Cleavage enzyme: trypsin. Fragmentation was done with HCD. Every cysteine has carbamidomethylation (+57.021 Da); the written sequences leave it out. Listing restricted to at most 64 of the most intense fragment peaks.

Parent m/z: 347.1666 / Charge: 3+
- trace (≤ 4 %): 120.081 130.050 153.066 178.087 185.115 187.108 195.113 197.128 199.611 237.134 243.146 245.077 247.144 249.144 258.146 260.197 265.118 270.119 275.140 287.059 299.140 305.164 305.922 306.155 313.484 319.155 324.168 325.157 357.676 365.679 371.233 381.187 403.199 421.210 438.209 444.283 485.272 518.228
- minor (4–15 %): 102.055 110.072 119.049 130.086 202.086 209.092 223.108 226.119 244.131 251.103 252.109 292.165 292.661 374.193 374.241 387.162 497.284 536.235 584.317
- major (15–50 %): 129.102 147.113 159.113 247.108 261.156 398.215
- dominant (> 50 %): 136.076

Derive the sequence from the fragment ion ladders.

A neutral mass of 1038.478 Da follows from the precursor at m/z 347.1666 with charge 3+.

From a start of water plus a proton (19.018), the y ions read from the C-terminal end:
y1 147.113: +128.095 = K
y2 261.156: +114.043 = N
y3 398.215: +137.059 = H
y4 497.284: +99.069 = V
y5 584.317: +87.033 = S
Whole peptide (MH+) minus the last y ion: 455.17 = an unread stretch

These singly charged ions give only part of the sequence: <gap 455.17>SVHNK.

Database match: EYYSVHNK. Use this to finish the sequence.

455.17: EYY, 455.169 by calculation
The peptide's calculated mass is 1038.477 Da.

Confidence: 99%
Fragment ions: 102.055 -> a1, 110.072 -> imm(H), 129.102 -> y1-H2O, 130.086 -> y1-NH3, 136.076 -> imm(Y), 147.113 -> y1, 159.113 -> int. SV-CO, 187.108 -> int. SV, 199.611 -> y3(2+), 223.108 -> int. YS-CO, 237.134 -> int. VH, 243.146 -> y2-H2O, 244.131 -> y2-NH3, 249.144 -> y4(2+), 251.103 -> int. YS, 252.109 -> int. HN, 261.156 -> y2, 265.118 -> a2, 292.661 -> y5(2+), 306.155 -> int. SVH-H2O, 324.168 -> int. SVH, 365.679 -> y6-NH3(2+), 374.193 -> y6(2+), 381.187 -> y3-NH3, 398.215 -> y3, 438.209 -> int. SVHN, 497.284 -> y4, 584.317 -> y5